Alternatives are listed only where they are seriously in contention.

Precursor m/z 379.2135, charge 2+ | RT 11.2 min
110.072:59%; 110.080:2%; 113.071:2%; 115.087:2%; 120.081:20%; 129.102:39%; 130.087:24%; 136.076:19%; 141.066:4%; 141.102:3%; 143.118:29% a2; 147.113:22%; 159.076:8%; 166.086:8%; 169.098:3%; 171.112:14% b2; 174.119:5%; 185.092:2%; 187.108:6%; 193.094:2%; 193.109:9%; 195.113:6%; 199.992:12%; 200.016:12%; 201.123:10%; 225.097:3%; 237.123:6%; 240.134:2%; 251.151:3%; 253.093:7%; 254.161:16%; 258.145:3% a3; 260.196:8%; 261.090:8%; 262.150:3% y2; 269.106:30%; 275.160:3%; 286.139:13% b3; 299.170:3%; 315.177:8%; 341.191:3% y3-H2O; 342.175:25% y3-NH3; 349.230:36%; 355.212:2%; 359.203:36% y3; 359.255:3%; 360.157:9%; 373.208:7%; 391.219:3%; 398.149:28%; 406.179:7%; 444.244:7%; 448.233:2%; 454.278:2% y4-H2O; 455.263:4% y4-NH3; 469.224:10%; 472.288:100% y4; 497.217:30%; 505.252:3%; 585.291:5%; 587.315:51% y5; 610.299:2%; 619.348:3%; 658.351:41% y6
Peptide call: VADLPSR (high)
Chemical formula: C32H56N10O11
Theoretical neutral mass: 756.4130 Da
Precursor mass error: -0.7 ppm
Backbone bonds with an ion: 5 of 6
Protein: Staphylococcal nuclease domain-containing protein 1 (LOC552259, A0A7M7R8D2)
Protein positions: 762-768
Species: Apis mellifera

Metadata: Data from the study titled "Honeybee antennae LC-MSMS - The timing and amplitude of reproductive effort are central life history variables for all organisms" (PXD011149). Organism: Apis mellifera. The protease here was trypsin. The instrument was Q Exactive.